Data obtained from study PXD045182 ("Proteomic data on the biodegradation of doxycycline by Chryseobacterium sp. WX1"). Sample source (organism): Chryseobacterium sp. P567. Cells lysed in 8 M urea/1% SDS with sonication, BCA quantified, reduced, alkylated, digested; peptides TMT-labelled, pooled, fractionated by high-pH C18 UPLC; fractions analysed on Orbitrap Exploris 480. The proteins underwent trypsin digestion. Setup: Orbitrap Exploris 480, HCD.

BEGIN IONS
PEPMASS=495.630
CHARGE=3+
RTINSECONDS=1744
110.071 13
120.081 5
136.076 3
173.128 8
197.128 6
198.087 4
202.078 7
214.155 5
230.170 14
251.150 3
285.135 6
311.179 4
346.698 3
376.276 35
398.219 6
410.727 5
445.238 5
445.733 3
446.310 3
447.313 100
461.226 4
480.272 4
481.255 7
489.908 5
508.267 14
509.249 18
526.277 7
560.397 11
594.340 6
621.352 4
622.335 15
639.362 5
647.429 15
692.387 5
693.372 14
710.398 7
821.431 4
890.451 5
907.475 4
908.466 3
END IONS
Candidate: QLFHIAQSIAK[TMT6plex] - confident
Calculated mass: 1483.8714 Da; Matched intensity: 82%; Backbone bonds with an ion: 7 of 10; Precursor neutral mass: 1483.868 Da; Order not shown by the fragments: Q1-H4
Identified fragments:
- immonium H, 110.071
- immonium F, 120.081
- a2, 214.155
- intact tag, 230.170
- int HI, 251.150
- int FH, 285.135
- b5-18^2+, 311.179
- b6-18^2+, 346.698
- y1, 376.276
- int LFH, 398.219
- b7-18^2+, 410.727
- y2, 447.313
- b4-18, 508.267
- b4-17, 509.249
- b4, 526.277
- y3, 560.397
- b5-18, 621.352
- b5-17, 622.335
- b5, 639.362
- y4, 647.429
- b6-18, 692.387
- b6-17, 693.372
- b6, 710.398
- b7-17, 821.431
- b8-18, 907.475
- b8-17, 908.466